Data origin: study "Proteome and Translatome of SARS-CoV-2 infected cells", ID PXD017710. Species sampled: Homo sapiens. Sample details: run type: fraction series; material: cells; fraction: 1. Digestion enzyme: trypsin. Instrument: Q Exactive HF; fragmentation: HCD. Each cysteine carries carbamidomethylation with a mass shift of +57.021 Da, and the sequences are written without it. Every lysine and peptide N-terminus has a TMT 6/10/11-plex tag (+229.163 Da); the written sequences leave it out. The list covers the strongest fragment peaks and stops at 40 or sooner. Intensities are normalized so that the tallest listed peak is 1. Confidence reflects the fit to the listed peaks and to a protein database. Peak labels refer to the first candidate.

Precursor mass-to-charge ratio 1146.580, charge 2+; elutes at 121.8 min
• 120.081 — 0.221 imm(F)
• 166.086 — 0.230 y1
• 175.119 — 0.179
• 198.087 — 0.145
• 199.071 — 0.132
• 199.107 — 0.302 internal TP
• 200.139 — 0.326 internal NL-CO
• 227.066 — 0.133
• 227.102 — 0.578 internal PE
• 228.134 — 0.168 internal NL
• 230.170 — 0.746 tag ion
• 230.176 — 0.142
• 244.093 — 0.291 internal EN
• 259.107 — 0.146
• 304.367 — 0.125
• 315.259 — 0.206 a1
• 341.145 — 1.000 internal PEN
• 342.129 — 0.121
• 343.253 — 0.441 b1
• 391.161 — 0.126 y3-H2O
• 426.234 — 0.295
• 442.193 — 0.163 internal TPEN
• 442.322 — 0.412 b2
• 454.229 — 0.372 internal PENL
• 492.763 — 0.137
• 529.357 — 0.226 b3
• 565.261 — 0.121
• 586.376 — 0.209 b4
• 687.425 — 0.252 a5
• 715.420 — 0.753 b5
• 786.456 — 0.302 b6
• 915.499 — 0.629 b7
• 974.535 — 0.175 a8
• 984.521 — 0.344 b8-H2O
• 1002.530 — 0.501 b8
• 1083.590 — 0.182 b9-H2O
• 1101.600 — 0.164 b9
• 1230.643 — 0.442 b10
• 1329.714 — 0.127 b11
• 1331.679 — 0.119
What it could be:
#1 IVSGEAESVEVTPENLQDF	99%
Modified residues: only the fixed ones | Molecular formula: C97[13C]4H159N22[15N]O37 | Share of listed intensity explained: 85% | Bond coverage: 12 of 18 | Protein match: Lon protease homolog, mitochondrial (LONP1, P36776) | Protein positions: 727-745 | Precursor neutral mass: 2291.145 Da | Order taken from the database: T12-D18